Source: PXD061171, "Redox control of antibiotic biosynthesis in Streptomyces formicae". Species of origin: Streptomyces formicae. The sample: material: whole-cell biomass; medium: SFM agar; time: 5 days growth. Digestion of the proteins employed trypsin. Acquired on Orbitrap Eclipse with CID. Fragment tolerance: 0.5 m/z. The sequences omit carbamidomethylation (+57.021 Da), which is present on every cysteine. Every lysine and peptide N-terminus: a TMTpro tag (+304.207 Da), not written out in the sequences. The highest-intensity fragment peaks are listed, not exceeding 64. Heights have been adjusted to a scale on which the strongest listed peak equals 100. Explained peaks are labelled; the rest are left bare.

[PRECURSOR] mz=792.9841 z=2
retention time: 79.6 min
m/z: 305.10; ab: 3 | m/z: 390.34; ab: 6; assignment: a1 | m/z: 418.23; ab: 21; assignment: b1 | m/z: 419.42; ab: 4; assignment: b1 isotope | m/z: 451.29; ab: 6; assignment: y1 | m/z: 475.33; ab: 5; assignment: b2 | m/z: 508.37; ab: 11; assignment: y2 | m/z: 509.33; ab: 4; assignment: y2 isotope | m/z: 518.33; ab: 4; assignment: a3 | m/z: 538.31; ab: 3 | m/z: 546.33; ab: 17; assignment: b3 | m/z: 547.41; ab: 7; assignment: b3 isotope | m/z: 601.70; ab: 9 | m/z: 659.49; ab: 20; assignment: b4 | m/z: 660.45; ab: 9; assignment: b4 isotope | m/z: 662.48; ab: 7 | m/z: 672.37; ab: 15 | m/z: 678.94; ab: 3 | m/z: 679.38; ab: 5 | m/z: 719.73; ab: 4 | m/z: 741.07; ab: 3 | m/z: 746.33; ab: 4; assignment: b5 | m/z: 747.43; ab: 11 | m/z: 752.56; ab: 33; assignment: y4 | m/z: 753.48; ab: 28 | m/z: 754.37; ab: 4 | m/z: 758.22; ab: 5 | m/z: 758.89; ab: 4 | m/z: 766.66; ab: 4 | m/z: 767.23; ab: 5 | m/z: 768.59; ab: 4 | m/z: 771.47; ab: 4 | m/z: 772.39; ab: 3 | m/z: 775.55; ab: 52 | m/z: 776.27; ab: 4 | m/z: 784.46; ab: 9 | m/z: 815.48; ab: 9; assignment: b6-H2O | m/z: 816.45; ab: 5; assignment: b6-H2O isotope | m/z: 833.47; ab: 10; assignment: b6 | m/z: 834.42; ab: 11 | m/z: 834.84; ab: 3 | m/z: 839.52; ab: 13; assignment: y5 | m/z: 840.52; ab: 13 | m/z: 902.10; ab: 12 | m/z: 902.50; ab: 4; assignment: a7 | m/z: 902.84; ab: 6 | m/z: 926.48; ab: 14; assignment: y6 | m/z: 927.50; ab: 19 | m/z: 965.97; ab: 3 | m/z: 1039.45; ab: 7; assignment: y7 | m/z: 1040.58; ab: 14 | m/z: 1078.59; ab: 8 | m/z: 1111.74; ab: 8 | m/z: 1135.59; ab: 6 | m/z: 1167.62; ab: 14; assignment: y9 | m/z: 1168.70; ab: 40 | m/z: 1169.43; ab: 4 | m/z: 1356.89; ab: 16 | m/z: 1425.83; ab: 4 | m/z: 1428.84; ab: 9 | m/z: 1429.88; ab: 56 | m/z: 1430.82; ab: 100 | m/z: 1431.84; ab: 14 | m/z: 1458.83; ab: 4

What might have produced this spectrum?
IGALSSPFGK
Certainty: 99%

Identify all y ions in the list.
y1, y2, y4, y5, y6, y7 and y9.

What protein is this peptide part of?
Translation elongation factor G-related protein (KY5_1312, A0A291Q3J0), residues 389 to 398.

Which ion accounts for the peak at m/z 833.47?
The signal at m/z 833.47 corresponds to b6, namely the first 6 residues (IGALSS), charge 1+.

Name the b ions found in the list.
b1, b2, b3, b4, b5 and b6.